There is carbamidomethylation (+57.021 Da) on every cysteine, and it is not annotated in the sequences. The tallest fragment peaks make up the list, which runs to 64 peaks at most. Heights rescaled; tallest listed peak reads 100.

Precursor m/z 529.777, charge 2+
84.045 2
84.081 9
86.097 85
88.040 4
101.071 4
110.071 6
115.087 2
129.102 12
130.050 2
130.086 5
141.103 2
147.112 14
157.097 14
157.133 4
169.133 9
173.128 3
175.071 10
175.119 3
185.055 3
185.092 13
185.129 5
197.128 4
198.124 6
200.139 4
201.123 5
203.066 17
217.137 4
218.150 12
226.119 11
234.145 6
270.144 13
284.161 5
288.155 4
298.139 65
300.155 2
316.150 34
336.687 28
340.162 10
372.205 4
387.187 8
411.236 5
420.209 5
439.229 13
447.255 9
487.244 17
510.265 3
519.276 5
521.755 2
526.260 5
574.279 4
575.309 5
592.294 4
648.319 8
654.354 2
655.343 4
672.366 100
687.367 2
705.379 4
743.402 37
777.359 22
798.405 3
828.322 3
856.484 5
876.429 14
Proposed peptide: DSLAPQNVSK (0.99)
Modifications: none
Molecular formula: C44H75N13O17
Calculated mass: 1057.5404 Da
Bond coverage: 7 of 9
Protein match: tRNA-binding domain-containing protein (NEZAVI_LOCUS10840, A0A9P0MR43)
Location: 134-143
Precursor neutral mass: 1057.539 Da
Stretches of unproven order: D1-S2, N7-V8
Peak identities:
y6 672.366
imm. L/I 86.097
b3-18 298.139
y7 743.402
b3 316.150
y6^2+ 336.687
b2 203.066
y1 147.112
int. PQNV 439.229
y1-18 129.102
int. PQ 226.119
int. PQN 340.162
a2 175.071
y4 447.255
imm. K-17 84.081
b4 387.187
int. PQ-28 198.124
y2 234.145
y8 856.484
int. SL 201.123
int. LA 185.129
y5 575.309
y1-17 130.086
int. PQNVS 526.260
a3 288.155
y7^2+ 372.205
a1 88.040
imm. Q 101.071
int. LA-28 157.133
y6-17 655.343
int. SL-28 173.128
b2-18 185.055
imm. Q-17 84.045
y6-18 654.354

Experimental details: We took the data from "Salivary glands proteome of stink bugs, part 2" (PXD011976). Sample organism: Nezara viridula. Salivary glands from four mature females dissected, crushed and sonicated in extraction buffer; reduced, alkylated, cleaned up with a 2D Clean-Up Kit, digested in solution with trypsin; LC-MS/MS on Q Exactive Plus, positive ion mode. Sample conditions: material: salivary glands; sex and stage: mature female; extract: soluble protein extract, trypsin digest. Digest: trypsin. Data were collected on Q Exactive Plus.